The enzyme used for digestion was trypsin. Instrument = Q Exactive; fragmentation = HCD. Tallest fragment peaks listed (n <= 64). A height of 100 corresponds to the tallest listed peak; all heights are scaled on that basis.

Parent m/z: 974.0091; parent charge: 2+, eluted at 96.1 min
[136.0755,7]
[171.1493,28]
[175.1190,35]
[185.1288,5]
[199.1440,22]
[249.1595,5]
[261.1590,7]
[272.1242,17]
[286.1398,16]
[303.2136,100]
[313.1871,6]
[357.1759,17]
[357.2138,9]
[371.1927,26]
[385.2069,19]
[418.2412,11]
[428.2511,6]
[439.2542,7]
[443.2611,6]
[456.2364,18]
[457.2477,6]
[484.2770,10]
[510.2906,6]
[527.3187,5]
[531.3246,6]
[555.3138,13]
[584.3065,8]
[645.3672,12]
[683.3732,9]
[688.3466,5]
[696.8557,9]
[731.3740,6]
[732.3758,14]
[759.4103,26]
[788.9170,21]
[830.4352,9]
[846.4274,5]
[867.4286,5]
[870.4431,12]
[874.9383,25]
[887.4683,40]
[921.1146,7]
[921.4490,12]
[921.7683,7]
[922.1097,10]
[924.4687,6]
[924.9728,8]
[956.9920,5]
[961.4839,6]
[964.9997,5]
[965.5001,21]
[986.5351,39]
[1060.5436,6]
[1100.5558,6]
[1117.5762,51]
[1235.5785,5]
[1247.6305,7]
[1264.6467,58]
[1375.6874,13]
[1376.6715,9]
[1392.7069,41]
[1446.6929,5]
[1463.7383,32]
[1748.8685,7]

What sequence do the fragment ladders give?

The precursor is at m/z 974.0091, its charge is 2+, and its neutral mass is 1946.004 Da.

y ladder as read from the C-terminus, with water plus a proton (19.018) as the base:
y1 175.1190: +156.1012 = R
y2 303.2136: +128.0946 = K
y3 418.2412: +115.0276 = D
y4 531.3246: +113.0834 = L/I
y5 645.3672: +114.0426 = N
y6 759.4103: +114.0431 = N
y7 887.4683: +128.0580 = Q
y8 986.5351: +99.0668 = V
y9 1117.5762: +131.0411 = M
y10 1264.6467: +147.0705 = F
y11 1392.7069: +128.0602 = Q
y12 1463.7383: +71.0314 = A
y 1748.8685: +285.1302 = maybe E + R, or V + W; order not shown
Last y ion to MH+: 198.14 = perhaps V + V

b ladder from the N-terminus, baseline proton = 1.007:
b2 199.1440: +198.1367 = perhaps V + V
b4 371.1927: +172.0487 = maybe D + G; order not shown
b5 484.2770: +113.0843 = L/I
b6 555.3138: +71.0368 = A
b7 683.3732: +128.0594 = Q
b8 830.4352: +147.0620 = F
b9 961.4839: +131.0487 = M
b10 1060.5436: +99.0597 = V

Combined: [gap 198.1367][gap 172.0487]LAQFMVQNNLDKR. These steps give only the mass of each gap. I and L are not distinguished.

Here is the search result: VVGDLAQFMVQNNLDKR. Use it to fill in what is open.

VV accounts for the 198.1367 gap (calc. 198.137).
GD accounts for the 172.0487 gap (calc. 172.048).
Its calculated mass is 1946.004 Da, and the precursor gives 1946.004.

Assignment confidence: secure, 99%
Marked peaks: 175.12 is y1, 303.21 is y2, 418.24 is y3, 531.32 is y4, 645.37 is y5, 759.41 is y6, 887.47 is y7, 986.54 is y8, 1117.58 is y9, 1264.65 is y10, 1392.71 is y11, 696.86 is y11^2, 1463.74 is y12, 732.38 is y12^2, 788.92 is y13^2, 846.43 is y14^2, 1748.87 is y15, 874.94 is y15^2, 924.47 is y16^2, 199.14 is b2, 371.19 is b4, 484.28 is b5, 555.31 is b6, 683.37 is b7, 830.44 is b8, 961.48 is b9, 1060.54 is b10, 870.44 is y7-17, 1100.56 is y9-17, 1247.63 is y10-17, 1375.69 is y11-17, 688.35 is y11-17^2, 171.15 is a2, 527.32 is a6, 965.00 is prec-18^2, 965.50 is prec-17^2, 185.13 is internal LA, 272.12 is internal VGD, 286.14 is internal GDL, 313.19 is internal LAQ, 357.18 is internal GDLA, 357.21 is internal LDK, 385.21 is internal VGDL, 924.97 is y16^2+i